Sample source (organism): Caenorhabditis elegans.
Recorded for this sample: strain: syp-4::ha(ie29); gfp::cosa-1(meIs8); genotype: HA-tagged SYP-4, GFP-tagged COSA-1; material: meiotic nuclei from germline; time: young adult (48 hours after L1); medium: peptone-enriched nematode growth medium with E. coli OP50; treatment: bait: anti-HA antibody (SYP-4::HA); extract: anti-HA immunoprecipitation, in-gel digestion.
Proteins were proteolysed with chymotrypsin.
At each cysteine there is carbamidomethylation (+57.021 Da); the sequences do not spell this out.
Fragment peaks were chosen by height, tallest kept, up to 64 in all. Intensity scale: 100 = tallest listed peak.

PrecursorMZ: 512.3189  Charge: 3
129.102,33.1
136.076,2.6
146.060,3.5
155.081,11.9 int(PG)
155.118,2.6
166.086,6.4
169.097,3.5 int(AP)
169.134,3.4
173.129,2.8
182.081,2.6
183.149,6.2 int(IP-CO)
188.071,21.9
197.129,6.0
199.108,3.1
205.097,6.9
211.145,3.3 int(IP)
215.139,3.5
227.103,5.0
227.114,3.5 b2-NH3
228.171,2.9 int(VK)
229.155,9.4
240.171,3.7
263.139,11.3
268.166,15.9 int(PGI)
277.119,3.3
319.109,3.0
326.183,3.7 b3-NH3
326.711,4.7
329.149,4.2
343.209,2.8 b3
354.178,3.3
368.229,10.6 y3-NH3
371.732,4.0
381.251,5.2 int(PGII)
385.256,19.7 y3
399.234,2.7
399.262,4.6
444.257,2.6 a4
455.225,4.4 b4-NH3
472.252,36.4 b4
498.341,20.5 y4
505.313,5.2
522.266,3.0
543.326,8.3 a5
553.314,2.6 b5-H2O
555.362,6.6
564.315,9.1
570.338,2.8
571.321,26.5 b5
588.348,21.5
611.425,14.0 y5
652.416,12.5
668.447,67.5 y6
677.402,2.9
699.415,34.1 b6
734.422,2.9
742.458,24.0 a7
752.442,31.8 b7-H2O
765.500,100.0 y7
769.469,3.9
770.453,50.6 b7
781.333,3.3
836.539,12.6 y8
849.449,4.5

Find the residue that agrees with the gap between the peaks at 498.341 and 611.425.
The gap equals 113.084 and corresponds to leucine or isoleucine (L/I), which has a residue mass of 113.084.

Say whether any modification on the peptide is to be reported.
No reportable modification.

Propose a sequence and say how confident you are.
  SRVEVKAPGIIPRL 99%

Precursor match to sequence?
The computed m/z is 512.3191; the error is therefore -0.4 ppm.

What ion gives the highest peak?
For m/z 765.500, the assignment is y7: the last 7 residues (PGIIPRL), charge 1+.

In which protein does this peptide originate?
ATP synthase subunit alpha, mitochondrial (atp-1, Q9XXK1), residues 155 to 168.